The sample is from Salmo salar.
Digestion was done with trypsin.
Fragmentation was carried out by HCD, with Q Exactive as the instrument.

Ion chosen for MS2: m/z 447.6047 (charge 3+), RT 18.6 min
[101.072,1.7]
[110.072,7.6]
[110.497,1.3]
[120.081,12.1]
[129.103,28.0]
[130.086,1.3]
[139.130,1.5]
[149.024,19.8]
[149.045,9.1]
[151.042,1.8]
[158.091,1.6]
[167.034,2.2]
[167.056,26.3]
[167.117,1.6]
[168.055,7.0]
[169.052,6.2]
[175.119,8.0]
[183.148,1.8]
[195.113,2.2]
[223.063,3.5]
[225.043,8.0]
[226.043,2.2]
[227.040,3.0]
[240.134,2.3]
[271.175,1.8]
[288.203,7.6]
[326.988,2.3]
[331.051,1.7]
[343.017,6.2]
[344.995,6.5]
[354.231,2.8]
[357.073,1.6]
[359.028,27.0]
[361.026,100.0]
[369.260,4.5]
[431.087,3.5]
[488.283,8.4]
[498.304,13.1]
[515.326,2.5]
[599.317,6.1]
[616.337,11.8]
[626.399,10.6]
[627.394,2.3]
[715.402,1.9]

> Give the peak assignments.
ion	m/z
y1	175.12
y2	288.20
y4	488.28
y5	616.34
y6	715.40
b3	369.26
b4	498.30
b5	626.40
y1-NH3	158.09
y2-NH3	271.18
y5-NH3	599.32
b6-H2O²⁺	354.23
Imm-Q	101.07

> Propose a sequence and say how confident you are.
RLVEKVQAELR (prob. 99%)

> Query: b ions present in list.
b3, b4 and b5.